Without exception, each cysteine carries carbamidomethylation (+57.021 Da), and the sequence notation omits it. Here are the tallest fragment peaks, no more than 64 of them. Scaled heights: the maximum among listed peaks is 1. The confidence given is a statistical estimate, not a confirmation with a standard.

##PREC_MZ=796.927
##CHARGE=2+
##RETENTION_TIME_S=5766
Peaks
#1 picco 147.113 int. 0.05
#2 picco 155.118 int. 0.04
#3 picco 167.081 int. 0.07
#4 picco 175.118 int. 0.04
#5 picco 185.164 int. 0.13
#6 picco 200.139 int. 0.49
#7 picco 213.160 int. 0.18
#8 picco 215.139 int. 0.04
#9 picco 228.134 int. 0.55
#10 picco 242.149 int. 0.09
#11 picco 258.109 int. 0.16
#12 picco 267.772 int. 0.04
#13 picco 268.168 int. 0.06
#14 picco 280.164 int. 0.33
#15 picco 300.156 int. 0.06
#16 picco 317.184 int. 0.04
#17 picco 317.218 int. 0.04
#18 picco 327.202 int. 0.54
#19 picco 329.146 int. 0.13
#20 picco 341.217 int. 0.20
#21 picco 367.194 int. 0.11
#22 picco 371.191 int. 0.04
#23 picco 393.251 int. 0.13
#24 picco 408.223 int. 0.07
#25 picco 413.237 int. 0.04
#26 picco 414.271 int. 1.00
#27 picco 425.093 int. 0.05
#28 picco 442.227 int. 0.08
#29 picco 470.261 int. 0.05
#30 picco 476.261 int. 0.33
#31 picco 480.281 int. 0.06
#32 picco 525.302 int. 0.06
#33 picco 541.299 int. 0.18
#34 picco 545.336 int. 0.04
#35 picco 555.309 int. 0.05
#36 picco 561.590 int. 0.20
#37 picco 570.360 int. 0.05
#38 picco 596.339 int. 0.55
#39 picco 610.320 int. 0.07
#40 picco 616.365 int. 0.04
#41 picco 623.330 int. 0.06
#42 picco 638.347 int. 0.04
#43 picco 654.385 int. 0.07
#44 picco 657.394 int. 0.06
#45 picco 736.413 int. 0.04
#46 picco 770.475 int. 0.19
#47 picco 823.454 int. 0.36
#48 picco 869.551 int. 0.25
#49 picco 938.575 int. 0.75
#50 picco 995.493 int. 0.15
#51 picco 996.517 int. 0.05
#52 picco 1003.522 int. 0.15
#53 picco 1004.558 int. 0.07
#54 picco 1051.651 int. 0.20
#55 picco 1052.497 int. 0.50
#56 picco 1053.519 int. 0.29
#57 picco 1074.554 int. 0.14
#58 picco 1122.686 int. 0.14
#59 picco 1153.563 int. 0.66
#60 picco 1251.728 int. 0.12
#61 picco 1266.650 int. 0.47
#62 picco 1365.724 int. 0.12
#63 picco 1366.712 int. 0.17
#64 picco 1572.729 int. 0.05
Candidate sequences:
1) NIVLTGGN[+0.9840]SLFPGFR	0.99
Modified residues: deamidation on N8
Elemental formula: C73H113N19O21
Share of listed intensity explained: 30%
Bond coverage: 8 of 14
Source protein: Actin-related protein 6 (ACTR6, Q9GZN1)
Position in protein: 316-330
Species: Homo sapiens
Annotation: 175.118 -> y1, 200.139 -> a2, 228.134 -> b2, 327.202 -> b3, 476.261 -> y4, 623.330 -> y5, 638.347 -> b7-NH3, 736.413 -> y6, 995.493 -> y9, 1153.563 -> y11, 1266.650 -> y12, 1365.724 -> y13

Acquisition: The biological material was derived from Homo sapiens. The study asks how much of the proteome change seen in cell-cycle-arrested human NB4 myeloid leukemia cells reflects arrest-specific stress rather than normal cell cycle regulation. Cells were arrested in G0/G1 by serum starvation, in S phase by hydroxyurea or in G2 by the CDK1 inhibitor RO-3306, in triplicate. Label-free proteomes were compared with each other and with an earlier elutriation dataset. Sample conditions: strain: NB4; material: cells; medium: RPMI-1640; method: label-free nanoLC-MS/MS, Q Exactive, Top10 HCD. Proteins were digested with trypsin. MS/MS fragmentation: HCD.